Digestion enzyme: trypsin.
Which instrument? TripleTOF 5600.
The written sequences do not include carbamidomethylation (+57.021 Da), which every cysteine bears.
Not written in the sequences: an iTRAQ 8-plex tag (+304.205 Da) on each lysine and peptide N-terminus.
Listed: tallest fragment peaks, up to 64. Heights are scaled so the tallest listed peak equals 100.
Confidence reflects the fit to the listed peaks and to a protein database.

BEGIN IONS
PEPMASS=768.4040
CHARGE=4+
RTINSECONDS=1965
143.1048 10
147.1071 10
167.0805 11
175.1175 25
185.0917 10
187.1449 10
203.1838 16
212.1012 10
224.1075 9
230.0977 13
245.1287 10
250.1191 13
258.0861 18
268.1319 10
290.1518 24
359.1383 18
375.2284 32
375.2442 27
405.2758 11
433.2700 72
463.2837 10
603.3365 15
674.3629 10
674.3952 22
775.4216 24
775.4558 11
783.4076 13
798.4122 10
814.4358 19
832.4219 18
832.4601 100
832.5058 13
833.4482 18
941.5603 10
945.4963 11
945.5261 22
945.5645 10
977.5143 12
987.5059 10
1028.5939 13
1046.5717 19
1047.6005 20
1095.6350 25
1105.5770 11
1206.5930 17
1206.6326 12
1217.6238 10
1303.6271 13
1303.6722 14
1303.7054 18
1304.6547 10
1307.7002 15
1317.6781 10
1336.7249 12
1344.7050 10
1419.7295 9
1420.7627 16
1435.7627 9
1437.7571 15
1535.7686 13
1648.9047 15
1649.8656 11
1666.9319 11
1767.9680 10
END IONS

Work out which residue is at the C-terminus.
Arginine, symbol R.

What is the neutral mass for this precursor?
3069.587 Da, i.e. (m/z − 1.00728) × 4.

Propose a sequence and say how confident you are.
QPSRPAPGPSGTAGTTPCTLGTALDLSR 0.99

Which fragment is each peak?
175.1175 is y1 | 375.2284 is y3 | 603.3365 is y5 | 674.3952 is y6 | 775.4216 is y7 | 832.4601 is y8 | 945.5261 is y9 | 1046.5717 is y10 | 1206.6326 is y11 | 1303.6722 is y12 | 433.2700 is b1 | 941.5603 is b6 | 1095.6350 is b8 | 1336.7249 is b11 | 1437.7571 is b12 | 783.4076 is b14++ | 245.1287 is y2-NH3 | 814.4358 is y8-H2O | 1028.5939 is y10-H2O | 1419.7295 is b12-H2O | 1420.7627 is b12-NH3 | 1649.8656 is b15-NH3 | 405.2758 is a1 | 167.0805 is int(PS-H2O) | 185.0917 is int(PS) | 359.1383 is int(TPC)

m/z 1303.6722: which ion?
For m/z 1303.6722, the assignment is y12: the last 12 residues (PCTLGTALDLSR), charge 1+.